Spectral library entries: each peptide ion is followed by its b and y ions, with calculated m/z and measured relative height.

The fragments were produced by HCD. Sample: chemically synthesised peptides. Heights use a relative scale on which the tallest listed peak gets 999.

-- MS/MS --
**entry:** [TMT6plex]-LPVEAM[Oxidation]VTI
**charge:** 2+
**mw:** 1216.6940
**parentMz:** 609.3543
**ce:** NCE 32
132.102, 70 y1
233.150, 599 y2
332.218, 40 y3
343.254, 240 b1
440.307, 20 b2
539.375, 250 b3
668.418, 629 b4
739.455, 999 b5
886.491, 829 b6
985.559, 210 b7
1086.607, 20 b8

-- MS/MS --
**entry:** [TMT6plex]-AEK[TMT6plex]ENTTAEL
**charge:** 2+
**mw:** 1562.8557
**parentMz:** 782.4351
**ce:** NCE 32
261.145, 10 y2
301.207, 50 b1
430.250, 60 b2
515.800, 90 b5(2+)
566.324, 170 b6(2+)
616.848, 400 b7(2+)
652.367, 509 b8(2+)
716.888, 999 b9(2+)
787.508, 10 b3
916.550, 20 b4
1030.593, 20 b5
1131.641, 10 b6
1134.620, 30 y8
1232.689, 10 b7
1263.663, 20 y9
1303.726, 10 b8

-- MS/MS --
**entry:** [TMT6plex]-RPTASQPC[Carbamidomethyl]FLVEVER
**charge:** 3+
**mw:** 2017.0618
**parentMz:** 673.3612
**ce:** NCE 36
175.119, 480 y1
193.639, 10 b1(2+)
292.690, 30 b3(2+)
304.162, 60 y2
328.208, 30 b4(2+)
371.724, 130 b5(2+)
386.271, 90 b1
403.230, 250 y3
435.753, 639 b6(2+)
484.280, 150 b7(2+)
532.273, 270 y4
564.295, 500 b8(2+)
574.792, 190 y9(2+)
631.341, 559 y5
637.829, 400 b9(2+)
638.821, 60 y10(2+)
655.409, 60 b4
694.371, 380 b10(2+)
742.441, 160 b5
743.906, 190 b11(2+)
744.425, 629 y6
808.427, 280 b12(2+)
857.961, 40 b13(2+)
870.500, 430 b6
891.493, 589 y7
922.482, 80 b14(2+)
1051.524, 400 y8
1127.583, 60 b8
1148.577, 999 y9
1274.651, 50 b9
1276.635, 30 y10
1363.667, 20 y11
1387.735, 20 b10
1434.705, 20 y12
1632.805, 30 y14

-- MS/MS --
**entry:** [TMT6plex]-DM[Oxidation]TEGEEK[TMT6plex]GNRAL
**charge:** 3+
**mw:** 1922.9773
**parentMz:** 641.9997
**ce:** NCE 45
132.102, 170 y1
203.139, 100 y2
345.197, 999 b1
359.240, 110 y3
444.285, 300 y6(2+)
473.283, 60 y4
492.233, 50 b2
508.806, 220 y7(2+)
530.305, 210 y5
573.327, 40 y8(2+)
593.280, 40 b3
601.838, 250 y9(2+)
666.359, 669 y10(2+)
697.847, 10 b8(2+)
716.883, 140 y11(2+)
726.358, 10 b9(2+)
779.344, 20 b5
783.380, 20 b10(2+)
887.562, 20 y6
1016.605, 20 y7
1202.669, 40 y9
1331.712, 20 y10

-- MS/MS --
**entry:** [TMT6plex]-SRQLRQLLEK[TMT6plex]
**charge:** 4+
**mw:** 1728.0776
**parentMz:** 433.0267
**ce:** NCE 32
237.155, 222 b2(2+)
376.276, 555 y1
435.777, 111 b5(2+)
451.944, 111 b9(3+)
505.318, 999 y2
618.402, 222 y3
628.898, 222 y8(2+)

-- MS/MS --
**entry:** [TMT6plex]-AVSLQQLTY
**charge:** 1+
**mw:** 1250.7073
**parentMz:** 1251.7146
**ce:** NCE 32
283.129, 20 y2
301.207, 250 b1
400.276, 400 b2
487.308, 490 b3
524.271, 10 y4
600.392, 420 b4
728.450, 739 b5
856.509, 999 b6
969.593, 539 b7
1070.641, 280 b8

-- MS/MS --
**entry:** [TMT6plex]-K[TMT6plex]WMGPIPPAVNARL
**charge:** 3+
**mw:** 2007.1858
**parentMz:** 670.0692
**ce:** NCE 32
132.102, 50 y1
294.218, 120 b1(2+)
359.240, 10 y3
370.724, 110 y7(2+)
387.257, 180 b2(2+)
419.251, 569 y8(2+)
452.778, 320 b3(2+)
473.283, 60 y4
481.288, 500 b4(2+)
529.815, 320 b5(2+)
572.352, 849 y5
586.357, 999 b6(2+)
587.428, 60 b1
634.883, 30 b7(2+)
643.389, 60 y6
718.928, 120 b9(2+)
740.441, 300 y7
768.462, 60 b10(2+)
825.484, 50 b11(2+)
837.494, 659 y8
861.002, 20 b12(2+)
904.548, 40 b3
939.053, 20 b13(2+)
950.578, 20 y9
961.569, 60 b4
1047.631, 60 y10
1058.622, 20 b5
1104.652, 120 y11
1171.706, 100 b6
1235.693, 20 y12
1421.772, 10 y13

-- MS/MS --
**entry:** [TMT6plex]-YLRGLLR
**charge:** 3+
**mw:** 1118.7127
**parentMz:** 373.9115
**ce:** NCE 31
175.119, 789 y1
288.203, 315 y2
307.708, 53 y5(2+)
331.713, 315 b3(2+)
360.224, 210 b4(2+)
364.250, 210 y6(2+)
393.234, 946 b1
401.287, 158 y3
416.766, 526 b5(2+)
458.309, 999 y4
473.308, 368 b6(2+)
506.318, 368 b2

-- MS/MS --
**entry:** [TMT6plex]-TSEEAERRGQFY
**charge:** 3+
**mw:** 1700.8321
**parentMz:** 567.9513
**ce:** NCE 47
182.081, 410 y1
329.150, 140 y2
331.218, 430 b1
413.720, 130 y6(2+)
418.250, 749 b2
478.241, 20 y7(2+)
513.759, 90 y8(2+)
516.762, 80 b7(2+)
547.292, 999 b3
578.281, 60 y9(2+)
623.323, 210 b9(2+)
670.331, 90 y5
676.335, 539 b4
686.318, 30 y11(2+)
687.352, 10 b10(2+)
747.372, 190 b5
826.432, 20 y6
876.415, 120 b6
955.474, 10 y7
1032.516, 20 b7
1155.554, 20 y9

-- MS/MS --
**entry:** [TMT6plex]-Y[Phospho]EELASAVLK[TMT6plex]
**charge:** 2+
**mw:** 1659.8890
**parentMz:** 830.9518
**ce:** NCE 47
376.276, 969 y1
473.200, 689 b1
489.360, 599 y2
588.428, 180 y3
602.242, 599 b2
659.465, 110 y4
731.285, 999 b3
746.497, 120 y5
817.534, 70 y6
844.369, 450 b4
915.406, 270 b5
930.619, 40 y7
1002.438, 130 b6
1073.475, 50 b7
1172.544, 50 b8

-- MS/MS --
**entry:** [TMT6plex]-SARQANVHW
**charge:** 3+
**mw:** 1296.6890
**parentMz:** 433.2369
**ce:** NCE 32
205.097, 130 y1
272.674, 40 b3(2+)
317.202, 20 b1
336.703, 20 b4(2+)
342.156, 100 y2
372.222, 40 b5(2+)
388.239, 30 b2
429.243, 999 b6(2+)
478.777, 639 b7(2+)
544.340, 30 b3
547.307, 300 b8(2+)
857.479, 190 b6
956.547, 150 b7

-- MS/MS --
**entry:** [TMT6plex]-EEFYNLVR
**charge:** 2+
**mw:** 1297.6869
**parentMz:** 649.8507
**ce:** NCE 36
175.119, 470 y1
274.187, 40 y2
359.213, 130 b1
387.271, 50 y3
488.255, 200 b2
501.314, 40 y4
635.324, 480 b3
664.378, 60 y5
798.387, 380 b4
811.446, 240 y6
912.430, 999 b5
940.489, 300 y7
1025.514, 440 b6
1124.583, 210 b7

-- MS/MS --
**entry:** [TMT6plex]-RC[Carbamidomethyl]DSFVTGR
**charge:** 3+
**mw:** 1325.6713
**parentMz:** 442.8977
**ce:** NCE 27
175.119, 50 y1
193.639, 20 b1(2+)
216.632, 10 y4(2+)
232.140, 20 y2
273.655, 20 b2(2+)
331.168, 999 b3(2+)
333.188, 100 y3
374.684, 60 b4(2+)
432.257, 110 y4
448.218, 50 b5(2+)
497.753, 60 b6(2+)
548.276, 40 b7(2+)
576.787, 50 b8(2+)
579.325, 50 y5
666.357, 220 y6

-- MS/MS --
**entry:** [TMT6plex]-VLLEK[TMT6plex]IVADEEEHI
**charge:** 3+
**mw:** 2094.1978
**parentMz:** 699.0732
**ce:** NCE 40
269.161, 679 y2
329.239, 320 b1
398.203, 60 y3
442.323, 220 b2
521.357, 430 b5(2+)
527.246, 20 y4
555.407, 100 b3
577.899, 509 b6(2+)
627.433, 509 b7(2+)
656.289, 40 y5
662.952, 210 b8(2+)
684.449, 170 b4
720.466, 999 b9(2+)
784.987, 500 b10(2+)
849.508, 599 b11(2+)
914.029, 350 b12(2+)